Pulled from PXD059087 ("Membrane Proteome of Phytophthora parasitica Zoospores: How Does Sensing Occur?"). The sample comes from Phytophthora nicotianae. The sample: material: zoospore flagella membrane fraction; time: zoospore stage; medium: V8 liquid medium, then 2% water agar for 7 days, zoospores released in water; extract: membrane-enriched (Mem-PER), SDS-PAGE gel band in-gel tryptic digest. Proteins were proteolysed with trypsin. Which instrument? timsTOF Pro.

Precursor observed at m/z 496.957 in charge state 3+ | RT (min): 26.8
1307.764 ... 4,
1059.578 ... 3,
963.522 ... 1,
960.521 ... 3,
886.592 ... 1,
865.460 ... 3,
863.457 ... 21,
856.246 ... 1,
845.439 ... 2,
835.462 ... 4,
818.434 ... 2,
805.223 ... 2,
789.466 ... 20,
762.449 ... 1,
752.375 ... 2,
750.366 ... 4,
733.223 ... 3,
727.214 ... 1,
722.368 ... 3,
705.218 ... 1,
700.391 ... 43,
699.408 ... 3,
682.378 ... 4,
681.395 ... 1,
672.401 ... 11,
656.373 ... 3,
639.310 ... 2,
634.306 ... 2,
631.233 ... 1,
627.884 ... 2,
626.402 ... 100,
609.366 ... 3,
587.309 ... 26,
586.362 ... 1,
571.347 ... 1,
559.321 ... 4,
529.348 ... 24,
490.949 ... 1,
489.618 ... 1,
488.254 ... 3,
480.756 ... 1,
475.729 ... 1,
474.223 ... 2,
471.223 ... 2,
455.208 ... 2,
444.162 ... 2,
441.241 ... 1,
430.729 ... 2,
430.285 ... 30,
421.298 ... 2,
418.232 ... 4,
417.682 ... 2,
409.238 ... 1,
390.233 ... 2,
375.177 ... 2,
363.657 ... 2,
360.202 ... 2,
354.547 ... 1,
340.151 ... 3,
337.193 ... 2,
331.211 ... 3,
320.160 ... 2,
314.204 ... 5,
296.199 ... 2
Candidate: TKEDLIYPVVVGR (very high, 99%)
Mods: none
Elemental formula: C68H113N17O20
Explained intensity: 67%
Observed mass: 1487.849 Da
Matched peaks: 626.402 is y6 | 700.391 is b6 | 587.309 is b5 | 529.348 is y5 | 863.457 is b7 | 789.466 is y7 | 672.401 is a6 | 835.462 is a7 | 682.378 is b6-H2O | 1059.578 is b9 | 331.211 is y3 | 474.223 is b4 | 296.199 is int PVV | 845.439 is b7-H2O | 480.756 is b8++ | 490.949 is precursor-H2O+++